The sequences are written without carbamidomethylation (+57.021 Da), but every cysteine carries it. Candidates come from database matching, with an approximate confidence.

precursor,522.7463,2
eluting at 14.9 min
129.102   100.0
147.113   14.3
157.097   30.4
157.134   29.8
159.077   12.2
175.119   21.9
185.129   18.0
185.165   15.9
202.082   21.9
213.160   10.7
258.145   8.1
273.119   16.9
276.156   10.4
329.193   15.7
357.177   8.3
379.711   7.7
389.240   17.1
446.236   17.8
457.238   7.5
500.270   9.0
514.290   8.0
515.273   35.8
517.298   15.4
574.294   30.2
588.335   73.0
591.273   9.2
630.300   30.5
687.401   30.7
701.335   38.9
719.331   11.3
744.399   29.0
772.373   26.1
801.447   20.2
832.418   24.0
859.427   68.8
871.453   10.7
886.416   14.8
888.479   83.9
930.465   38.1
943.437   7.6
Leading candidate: TGNAADWGPR (confidence 99%)
Formula: C44H65N15O15 | Monoisotopic mass: 1043.4785 Da | Error: -0.4 ppm | Intensity explained: 22% | Organism: Vibrio cholerae | Measured neutral mass: 1043.478 Da
Ions assigned:
  175.119 y1 +R
  329.193 y3 +GP
  515.273 y4 +W
  630.300 y5 +D
  701.335 y6 +A
  772.373 y7 +A
  886.416 y8 +N
  943.437 y9 +G
  159.077 b2 +TG
  273.119 b3 +N
Probable co-eluting peptide: GVSNVAQLEK (2+), giving y1 147.113, b2 157.097, y2 276.156, y3 389.240, b5 457.238, y4 517.298, y5 588.335, y6 687.401, y7 801.447, y8 888.479

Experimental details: Species of origin: Vibrio cholerae O1 biovar El Tor str. N16961. The sample: strain: N16961; material: membrane fraction; fraction: gel band 10. Protease for the digest: trypsin. Mass spectrometer used: Orbitrap Fusion Lumos.